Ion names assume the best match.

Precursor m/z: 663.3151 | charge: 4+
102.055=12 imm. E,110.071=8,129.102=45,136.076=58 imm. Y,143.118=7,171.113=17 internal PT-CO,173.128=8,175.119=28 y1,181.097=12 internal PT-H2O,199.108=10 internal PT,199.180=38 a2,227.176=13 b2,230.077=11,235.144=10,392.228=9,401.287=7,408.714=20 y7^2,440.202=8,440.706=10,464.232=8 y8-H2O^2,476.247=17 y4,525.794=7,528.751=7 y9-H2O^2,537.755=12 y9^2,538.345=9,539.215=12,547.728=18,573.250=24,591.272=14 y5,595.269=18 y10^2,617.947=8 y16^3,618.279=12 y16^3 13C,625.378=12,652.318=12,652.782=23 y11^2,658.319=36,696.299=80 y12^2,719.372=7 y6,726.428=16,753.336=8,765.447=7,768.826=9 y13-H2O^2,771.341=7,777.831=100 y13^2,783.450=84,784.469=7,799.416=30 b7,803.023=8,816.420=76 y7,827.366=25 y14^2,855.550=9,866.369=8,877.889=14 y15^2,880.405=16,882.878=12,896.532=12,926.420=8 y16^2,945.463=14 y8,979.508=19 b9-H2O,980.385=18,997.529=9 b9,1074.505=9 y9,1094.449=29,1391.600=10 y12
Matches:
* LLKEGEEPTVYSDDEEPKDETAR | 0.99
Calculated mass: 2649.2294 Da; Precursor error: +0.7 ppm; Protein match: Membrane-associated progesterone receptor component 1 (Pgrmc1, O55022); Position in protein: 170-192; Measured neutral mass: 2649.231 Da; Stretches of unproven order: K3-E7, E20-A22
Probably co-isolated: AGSRYEDSNNLGTSHLLR (3+), giving y3 401.287, y4 538.345, y5 625.378, y6 726.428, y7 783.450, b8 866.369, y8 896.532, b10 1094.449

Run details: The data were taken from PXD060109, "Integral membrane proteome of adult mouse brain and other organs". This sample is of Mus musculus origin. Experimental condition: genotype: wild type; material: bladder; extract: integral membrane fraction (carbonate-extracted); time: adult. Digested with trypsin.